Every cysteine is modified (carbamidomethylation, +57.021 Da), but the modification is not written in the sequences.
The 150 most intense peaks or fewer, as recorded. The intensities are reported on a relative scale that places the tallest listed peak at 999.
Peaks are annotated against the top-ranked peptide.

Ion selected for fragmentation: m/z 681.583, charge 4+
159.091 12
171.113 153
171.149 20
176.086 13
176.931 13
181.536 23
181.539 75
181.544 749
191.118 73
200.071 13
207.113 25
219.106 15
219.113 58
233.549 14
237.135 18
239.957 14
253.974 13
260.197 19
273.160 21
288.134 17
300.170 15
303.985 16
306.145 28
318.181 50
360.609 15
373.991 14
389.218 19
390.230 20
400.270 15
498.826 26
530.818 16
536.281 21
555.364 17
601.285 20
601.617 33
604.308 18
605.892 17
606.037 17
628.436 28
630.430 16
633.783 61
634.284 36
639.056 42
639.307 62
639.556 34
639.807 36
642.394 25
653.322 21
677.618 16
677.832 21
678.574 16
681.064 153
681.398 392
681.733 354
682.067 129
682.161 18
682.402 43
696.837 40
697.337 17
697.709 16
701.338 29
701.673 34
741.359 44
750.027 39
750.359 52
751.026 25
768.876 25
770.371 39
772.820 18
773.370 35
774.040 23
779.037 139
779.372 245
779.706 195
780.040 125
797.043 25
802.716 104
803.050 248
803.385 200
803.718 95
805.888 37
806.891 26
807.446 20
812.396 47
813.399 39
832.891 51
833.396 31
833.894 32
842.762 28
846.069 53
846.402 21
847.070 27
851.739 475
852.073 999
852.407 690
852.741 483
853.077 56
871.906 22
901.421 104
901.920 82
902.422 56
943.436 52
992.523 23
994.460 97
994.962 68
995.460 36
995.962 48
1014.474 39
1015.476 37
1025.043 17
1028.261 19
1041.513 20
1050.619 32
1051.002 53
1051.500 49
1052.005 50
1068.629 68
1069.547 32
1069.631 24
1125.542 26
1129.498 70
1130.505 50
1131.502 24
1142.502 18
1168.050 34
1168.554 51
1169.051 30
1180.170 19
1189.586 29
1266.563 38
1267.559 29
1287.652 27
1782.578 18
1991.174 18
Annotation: 159.09 [immonium W], 171.11 [b2], 260.20 [y2], 288.13 [int. FAS-H2O], 300.17 [b3-H2O], 306.15 [int. FAS], 318.18 [b3], 389.22 [b4], 601.29 [y16^3+], 601.62 [y16^3+ iso1], 633.78 [y11^2+], 634.28 [y11^2+ iso1], 639.06 [y22^4+], 639.31 [y22^4+ iso1], 639.56 [y22^4+ iso2], 639.81 [y22^4+ iso3], 741.36 [y6], 750.03 [y19^3+], 750.36 [y19^3+ iso1], 779.04 [y20^3+], 779.37 [y20^3+ iso1], 779.71 [y20^3+ iso2], 780.04 [y20^3+ iso3], 802.72 [y21^3+], 803.05 [y21^3+ iso1], 803.39 [y21^3+ iso2], 803.72 [y21^3+ iso3], 812.40 [y7], 813.40 [y7 iso1], 832.89 [y15^2+], 833.40 [y15^2+ iso1], 833.89 [y15^2+ iso2], 851.74 [y22^3+], 852.07 [y22^3+ iso1], 852.41 [y22^3+ iso2], 852.74 [y22^3+ iso3], 901.42 [y16^2+], 901.92 [y16^2+ iso1], 902.42 [y16^2+ iso2], 943.44 [y8], 994.46 [y17^2+], 994.96 [y17^2+ iso1], 995.46 [y17^2+ iso2], 995.96 [y17^2+ iso3], 1014.47 [y9], 1015.48 [y9 iso1], 1051.00 [y18^2+], 1051.50 [y18^2+ iso1], 1052.01 [y18^2+ iso2], 1129.50 [y10], 1130.51 [y10 iso1], 1131.50 [y10 iso2], 1168.05 [y20^2+], 1168.55 [y20^2+ iso1], 1169.05 [y20^2+ iso2], 1266.56 [y11], 1267.56 [y11 iso1]
Ranking:
1. AVFASFLWHEGIVHDAMACSSFLK | very strong, 99%
Formula: C126H183N31O33S2; Calculated monoisotopic mass: 2722.3036 Da; Backbone bonds with an ion: 15 of 23; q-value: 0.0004; Protein's organism: Homo sapiens; Neutral mass: 2722.303 Da; Residues the ladder does not order: A1-V2, E10-V13, C19-F22, L23-K24

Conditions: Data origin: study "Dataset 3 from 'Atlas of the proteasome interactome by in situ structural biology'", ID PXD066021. Source species: Homo sapiens. Sample details: strain: HCT116; material: cells; genotype: RPN11 biotin-TEV tagged knock-in; treatment: in situ SDA UV crosslinking. Digestion was done with trypsin. MS instrument: Orbitrap Eclipse.